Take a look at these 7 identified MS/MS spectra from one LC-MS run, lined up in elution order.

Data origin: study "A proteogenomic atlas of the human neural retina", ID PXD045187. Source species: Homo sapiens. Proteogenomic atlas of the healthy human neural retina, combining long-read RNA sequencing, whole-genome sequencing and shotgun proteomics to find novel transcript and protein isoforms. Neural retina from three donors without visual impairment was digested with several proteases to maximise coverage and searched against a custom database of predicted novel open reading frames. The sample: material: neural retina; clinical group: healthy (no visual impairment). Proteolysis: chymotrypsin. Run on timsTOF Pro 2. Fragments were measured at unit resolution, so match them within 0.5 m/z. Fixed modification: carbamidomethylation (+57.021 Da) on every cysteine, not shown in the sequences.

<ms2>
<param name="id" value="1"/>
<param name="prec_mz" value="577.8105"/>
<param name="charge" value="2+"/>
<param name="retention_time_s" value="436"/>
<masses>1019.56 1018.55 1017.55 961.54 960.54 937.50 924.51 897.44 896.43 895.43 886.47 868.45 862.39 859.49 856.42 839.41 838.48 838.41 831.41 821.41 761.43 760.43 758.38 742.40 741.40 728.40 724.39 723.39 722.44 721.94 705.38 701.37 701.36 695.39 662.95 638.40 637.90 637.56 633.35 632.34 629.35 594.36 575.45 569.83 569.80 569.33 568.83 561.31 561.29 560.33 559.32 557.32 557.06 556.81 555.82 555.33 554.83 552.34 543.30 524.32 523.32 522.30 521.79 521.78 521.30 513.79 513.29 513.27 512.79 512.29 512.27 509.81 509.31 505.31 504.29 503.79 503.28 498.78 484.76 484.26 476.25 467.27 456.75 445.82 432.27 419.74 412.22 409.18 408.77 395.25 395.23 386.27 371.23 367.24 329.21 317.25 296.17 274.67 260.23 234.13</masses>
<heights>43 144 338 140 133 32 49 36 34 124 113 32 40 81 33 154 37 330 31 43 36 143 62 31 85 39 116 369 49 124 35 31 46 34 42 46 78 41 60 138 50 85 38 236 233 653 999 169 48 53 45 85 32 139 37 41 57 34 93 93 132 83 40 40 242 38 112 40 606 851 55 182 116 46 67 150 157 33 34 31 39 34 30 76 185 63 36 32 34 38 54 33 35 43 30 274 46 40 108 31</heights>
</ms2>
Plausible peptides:
1. HGTVKAEN[Deamidated]GKL (99%)
Calculated monoisotopic mass: 1153.6091 Da | Intensity explained: 48% | Residues the ladder does not order: none
Assigned peaks: [(260.23, "y2"), (296.17, "b3"), (317.25, "y3"), (367.24, "a4"), (395.23, "b4"), (432.27, "y4"), (509.31, "y10(2+)"), (512.29, "b10(2+)"), (523.32, "b5"), (543.30, "y5-H2O"), (561.31, "y5"), (568.83, "precursor-H2O(2+)"), (594.36, "b6"), (632.34, "y6"), (633.35, "y6 13C"), (705.38, "b7-H2O"), (723.39, "b7"), (724.39, "b7 13C"), (760.43, "y7"), (761.43, "y7 13C"), (821.41, "b8-NH3"), (838.41, "b8"), (859.49, "y8"), (895.43, "b9"), (896.43, "b9 13C"), (960.54, "y9"), (1017.55, "y10"), (1018.55, "y10 13C")]

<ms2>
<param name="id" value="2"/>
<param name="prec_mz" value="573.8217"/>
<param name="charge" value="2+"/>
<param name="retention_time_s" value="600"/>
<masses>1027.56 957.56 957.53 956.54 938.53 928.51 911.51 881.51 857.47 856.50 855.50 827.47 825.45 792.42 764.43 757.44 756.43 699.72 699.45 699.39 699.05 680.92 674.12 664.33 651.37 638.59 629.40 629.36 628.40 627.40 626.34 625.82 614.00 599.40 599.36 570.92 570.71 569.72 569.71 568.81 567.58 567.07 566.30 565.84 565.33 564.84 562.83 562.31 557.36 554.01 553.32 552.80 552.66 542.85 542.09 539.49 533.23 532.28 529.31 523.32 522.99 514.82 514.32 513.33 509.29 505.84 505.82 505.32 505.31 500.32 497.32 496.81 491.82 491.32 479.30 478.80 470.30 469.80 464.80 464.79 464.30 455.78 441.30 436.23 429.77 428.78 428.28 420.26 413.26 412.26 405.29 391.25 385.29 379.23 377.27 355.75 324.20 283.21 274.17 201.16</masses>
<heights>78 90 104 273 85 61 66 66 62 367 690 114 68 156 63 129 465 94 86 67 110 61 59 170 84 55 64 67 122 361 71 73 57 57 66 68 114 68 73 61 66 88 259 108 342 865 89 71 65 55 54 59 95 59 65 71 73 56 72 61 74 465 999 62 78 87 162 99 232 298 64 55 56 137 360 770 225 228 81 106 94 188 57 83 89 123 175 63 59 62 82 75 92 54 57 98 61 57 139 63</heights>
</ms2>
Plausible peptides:
1. AGKKEIEVTAT (98%)
Calculated monoisotopic mass: 1145.6292 Da | Intensity explained: 43% | Residues the ladder does not order: A1-K4
Assigned peaks: [(274.17, "y3-H2O"), (385.29, "b4"), (391.25, "y4"), (428.28, "b8(2+)"), (478.80, "b9(2+)"), (497.32, "b5-NH3"), (514.32, "b5"), (564.84, "precursor-H2O(2+)"), (599.36, "a6"), (627.40, "b6"), (628.40, "b6 13C"), (756.43, "b7"), (757.44, "b7 13C"), (827.47, "a8"), (855.50, "b8"), (856.50, "b8 13C"), (928.51, "a9"), (938.53, "b9-H2O"), (956.54, "b9"), (957.53, "b9 13C"), (1027.56, "b10")]

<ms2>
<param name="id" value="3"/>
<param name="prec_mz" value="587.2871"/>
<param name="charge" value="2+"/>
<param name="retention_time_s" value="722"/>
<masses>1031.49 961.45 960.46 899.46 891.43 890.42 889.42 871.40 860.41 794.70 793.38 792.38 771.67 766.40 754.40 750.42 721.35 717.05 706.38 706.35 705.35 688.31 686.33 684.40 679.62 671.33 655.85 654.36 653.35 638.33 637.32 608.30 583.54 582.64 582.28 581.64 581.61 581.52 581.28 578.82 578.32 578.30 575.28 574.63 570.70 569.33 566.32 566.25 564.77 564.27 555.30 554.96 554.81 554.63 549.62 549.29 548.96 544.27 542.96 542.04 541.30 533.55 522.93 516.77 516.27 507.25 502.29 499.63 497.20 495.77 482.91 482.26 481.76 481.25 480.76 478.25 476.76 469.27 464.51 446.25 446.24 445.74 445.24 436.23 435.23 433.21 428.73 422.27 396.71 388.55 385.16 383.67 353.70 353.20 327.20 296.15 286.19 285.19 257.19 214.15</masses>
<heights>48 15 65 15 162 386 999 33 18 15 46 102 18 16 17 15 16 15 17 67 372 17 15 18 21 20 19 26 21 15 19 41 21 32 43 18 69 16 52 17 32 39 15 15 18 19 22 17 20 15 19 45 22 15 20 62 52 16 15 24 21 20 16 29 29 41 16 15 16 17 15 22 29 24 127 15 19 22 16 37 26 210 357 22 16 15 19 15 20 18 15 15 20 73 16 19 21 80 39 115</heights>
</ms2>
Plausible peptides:
1. AAAAPSPGSARSM (99%)
Calculated monoisotopic mass: 1172.5608 Da | Intensity explained: 60% | Residues the ladder does not order: G8-M13
Assigned peaks: [(214.15, "b3"), (257.19, "a4"), (285.19, "b4"), (353.20, "y7(2+)"), (445.24, "y9(2+)"), (469.27, "b6"), (480.76, "y10(2+)"), (516.27, "y11(2+)"), (566.32, "b7"), (578.30, "precursor-H2O(2+)"), (608.30, "y6"), (705.35, "y7"), (706.35, "y7 13C"), (792.38, "y8"), (793.38, "y8 13C"), (871.40, "y9-H2O"), (889.42, "y9"), (890.42, "y9 13C"), (960.46, "y10"), (961.45, "y10 13C"), (1031.49, "y11")]

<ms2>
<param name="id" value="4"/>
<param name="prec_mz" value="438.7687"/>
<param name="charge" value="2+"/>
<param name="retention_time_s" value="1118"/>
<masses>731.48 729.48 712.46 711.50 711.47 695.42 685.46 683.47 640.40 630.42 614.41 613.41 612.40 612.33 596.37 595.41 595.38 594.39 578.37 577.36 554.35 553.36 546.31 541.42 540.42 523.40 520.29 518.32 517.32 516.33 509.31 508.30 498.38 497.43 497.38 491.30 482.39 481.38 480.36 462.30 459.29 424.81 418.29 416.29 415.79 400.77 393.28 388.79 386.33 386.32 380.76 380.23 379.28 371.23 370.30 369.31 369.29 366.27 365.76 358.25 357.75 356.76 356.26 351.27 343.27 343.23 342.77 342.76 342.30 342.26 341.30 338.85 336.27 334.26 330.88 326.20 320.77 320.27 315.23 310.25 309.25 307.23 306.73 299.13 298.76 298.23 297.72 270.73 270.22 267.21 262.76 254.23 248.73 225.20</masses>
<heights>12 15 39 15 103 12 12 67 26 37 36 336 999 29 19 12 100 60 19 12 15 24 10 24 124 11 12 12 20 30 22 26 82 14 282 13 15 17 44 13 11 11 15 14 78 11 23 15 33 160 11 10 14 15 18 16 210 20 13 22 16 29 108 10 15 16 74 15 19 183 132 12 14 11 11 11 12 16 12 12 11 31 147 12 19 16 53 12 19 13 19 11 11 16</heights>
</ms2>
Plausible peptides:
1. RLVKDVF (98%)
Calculated monoisotopic mass: 875.5229 Da | Intensity explained: 57% | Residues the ladder does not order: R1-V3
Assigned peaks: [(306.73, "b5(2+)"), (341.30, "a3"), (356.26, "b6(2+)"), (369.29, "b3"), (480.36, "b4-NH3"), (481.38, "b4-NH3 13C"), (497.38, "b4"), (508.30, "y4"), (594.39, "b5-H2O"), (595.38, "b5-NH3"), (612.40, "b5"), (613.41, "b5 13C"), (683.47, "a6"), (711.47, "b6")]

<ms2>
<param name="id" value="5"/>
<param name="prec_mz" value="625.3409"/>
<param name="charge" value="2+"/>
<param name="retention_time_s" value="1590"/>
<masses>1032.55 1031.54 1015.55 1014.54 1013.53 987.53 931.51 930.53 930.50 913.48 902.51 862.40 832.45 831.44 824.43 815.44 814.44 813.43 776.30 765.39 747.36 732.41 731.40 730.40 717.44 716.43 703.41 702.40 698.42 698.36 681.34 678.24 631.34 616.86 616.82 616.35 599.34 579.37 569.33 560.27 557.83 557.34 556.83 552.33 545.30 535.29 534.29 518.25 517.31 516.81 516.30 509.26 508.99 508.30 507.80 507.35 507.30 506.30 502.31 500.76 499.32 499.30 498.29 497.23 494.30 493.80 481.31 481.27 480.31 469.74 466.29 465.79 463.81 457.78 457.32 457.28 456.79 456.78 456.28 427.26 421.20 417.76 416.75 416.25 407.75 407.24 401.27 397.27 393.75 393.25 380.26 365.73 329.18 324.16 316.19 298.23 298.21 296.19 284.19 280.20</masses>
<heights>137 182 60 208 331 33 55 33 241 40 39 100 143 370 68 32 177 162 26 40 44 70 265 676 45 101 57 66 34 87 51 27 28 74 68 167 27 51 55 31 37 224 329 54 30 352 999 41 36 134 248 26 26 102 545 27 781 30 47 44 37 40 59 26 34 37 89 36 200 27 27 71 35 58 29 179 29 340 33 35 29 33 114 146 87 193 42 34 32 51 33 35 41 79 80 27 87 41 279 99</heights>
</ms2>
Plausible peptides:
1. HGEPIPVTVTVT (99%)
Calculated monoisotopic mass: 1248.6714 Da | Intensity explained: 44% | Residues the ladder does not order: H1-E3, V11-T12
Assigned peaks: [(296.19, "a3"), (324.16, "b3"), (393.25, "a4"), (401.27, "y4-H2O"), (416.25, "b8(2+)"), (421.20, "b4"), (502.31, "y5-H2O"), (506.30, "a5"), (516.30, "b5-H2O"), (534.29, "b5"), (535.29, "b5 13C"), (616.35, "precursor-H2O(2+)"), (631.34, "b6"), (698.42, "y7-H2O"), (716.43, "y7"), (717.44, "y7 13C"), (730.40, "b7"), (731.40, "b7 13C"), (813.43, "b8-H2O"), (831.44, "b8"), (832.45, "b8 13C"), (930.50, "b9"), (1013.53, "b10-H2O"), (1014.54, "b10-H2O 13C"), (1031.54, "b10"), (1032.55, "b10 13C")]

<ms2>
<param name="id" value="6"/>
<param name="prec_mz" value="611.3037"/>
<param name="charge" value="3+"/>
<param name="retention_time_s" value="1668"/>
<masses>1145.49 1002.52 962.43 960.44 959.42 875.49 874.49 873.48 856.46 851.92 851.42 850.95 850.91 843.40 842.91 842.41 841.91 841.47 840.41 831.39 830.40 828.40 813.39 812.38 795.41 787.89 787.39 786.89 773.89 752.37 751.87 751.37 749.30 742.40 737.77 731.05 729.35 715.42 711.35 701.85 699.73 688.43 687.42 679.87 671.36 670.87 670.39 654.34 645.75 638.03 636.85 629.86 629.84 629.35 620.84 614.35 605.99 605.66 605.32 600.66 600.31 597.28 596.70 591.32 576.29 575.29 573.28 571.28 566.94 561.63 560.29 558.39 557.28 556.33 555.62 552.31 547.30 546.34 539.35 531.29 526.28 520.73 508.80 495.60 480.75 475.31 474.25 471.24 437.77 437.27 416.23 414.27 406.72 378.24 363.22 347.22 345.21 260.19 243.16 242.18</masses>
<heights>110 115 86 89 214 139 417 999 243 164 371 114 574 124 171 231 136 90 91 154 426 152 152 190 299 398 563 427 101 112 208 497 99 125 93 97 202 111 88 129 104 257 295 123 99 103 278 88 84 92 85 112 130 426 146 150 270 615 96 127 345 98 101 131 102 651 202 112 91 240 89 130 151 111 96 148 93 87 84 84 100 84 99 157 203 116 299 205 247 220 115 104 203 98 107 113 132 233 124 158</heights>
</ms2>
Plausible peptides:
1. SKEETPGTEWEKVAQL (99%)
Calculated monoisotopic mass: 1830.9000 Da | Intensity explained: 47% | Residues the ladder does not order: S1-E3, P6-G7
Assigned peaks: [(242.18, "y2-H2O"), (260.19, "y2"), (345.21, "b3"), (474.25, "b4"), (475.31, "b4 13C"), (552.31, "y9(2+)"), (557.28, "b5-H2O"), (558.39, "y5"), (573.28, "b10(2+)"), (575.29, "b5"), (576.29, "b5 13C"), (605.66, "precursor-H2O(3+)"), (629.35, "y11(2+)"), (638.03, "b11(2+)"), (654.34, "b6-H2O"), (670.39, "y6-NH3"), (679.87, "y12(2+)"), (687.42, "y6"), (701.85, "b12(2+)"), (711.35, "b7-H2O"), (729.35, "b7"), (751.37, "b13(2+)"), (786.89, "b14(2+)"), (830.40, "b8"), (831.39, "b8 13C"), (850.91, "b15(2+)"), (856.46, "y7-NH3"), (873.48, "y7"), (874.49, "y7 13C"), (959.42, "b9"), (960.44, "b9 13C"), (1002.52, "y8"), (1145.49, "b10")]

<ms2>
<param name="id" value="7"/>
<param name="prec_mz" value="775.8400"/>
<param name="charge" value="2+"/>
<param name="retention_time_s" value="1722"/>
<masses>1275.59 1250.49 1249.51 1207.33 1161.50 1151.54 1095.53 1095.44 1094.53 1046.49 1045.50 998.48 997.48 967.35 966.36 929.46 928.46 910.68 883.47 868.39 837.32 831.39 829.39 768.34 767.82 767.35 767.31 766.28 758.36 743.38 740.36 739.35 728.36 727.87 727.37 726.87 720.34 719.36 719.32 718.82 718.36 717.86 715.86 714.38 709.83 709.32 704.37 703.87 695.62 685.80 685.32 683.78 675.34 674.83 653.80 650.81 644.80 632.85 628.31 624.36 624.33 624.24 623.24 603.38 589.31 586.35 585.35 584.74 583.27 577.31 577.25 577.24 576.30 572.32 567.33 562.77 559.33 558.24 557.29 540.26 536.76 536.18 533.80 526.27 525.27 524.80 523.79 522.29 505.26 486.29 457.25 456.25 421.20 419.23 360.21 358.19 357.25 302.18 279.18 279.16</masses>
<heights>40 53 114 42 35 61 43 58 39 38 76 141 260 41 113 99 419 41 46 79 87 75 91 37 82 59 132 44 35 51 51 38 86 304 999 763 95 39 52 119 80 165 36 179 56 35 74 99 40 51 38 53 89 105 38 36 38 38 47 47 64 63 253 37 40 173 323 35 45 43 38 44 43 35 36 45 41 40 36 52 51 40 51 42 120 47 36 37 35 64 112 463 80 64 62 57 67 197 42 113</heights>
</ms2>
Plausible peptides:
1. KVEEVEDVS[Phospho]PGPW (98%)
Calculated monoisotopic mass: 1549.6702 Da | Intensity explained: 46% | Residues the ladder does not order: K1-E3, P10-G11, P12-W13
Assigned peaks: [(302.18, "y2"), (357.25, "b3"), (456.25, "y4"), (457.25, "y4 13C"), (486.29, "b4"), (525.27, "y5-H3PO4"), (526.27, "y5-H3PO4 13C"), (557.29, "a5"), (567.33, "b5-H2O"), (585.35, "b5"), (623.24, "y5"), (704.37, "y6-H2O"), (714.38, "b6"), (726.87, "precursor-H3PO4(2+)"), (739.35, "y7-H3PO4"), (767.82, "precursor-NH3(2+)"), (829.39, "b7"), (837.32, "y7"), (868.39, "y8-H3PO4"), (928.46, "b8"), (929.46, "b8 13C"), (966.36, "y8"), (997.48, "b9-H3PO4"), (998.48, "b9-H3PO4 13C"), (1094.53, "b10-H3PO4"), (1095.44, "b9"), (1151.54, "b11-H3PO4"), (1249.51, "b11"), (1250.49, "b11 13C")]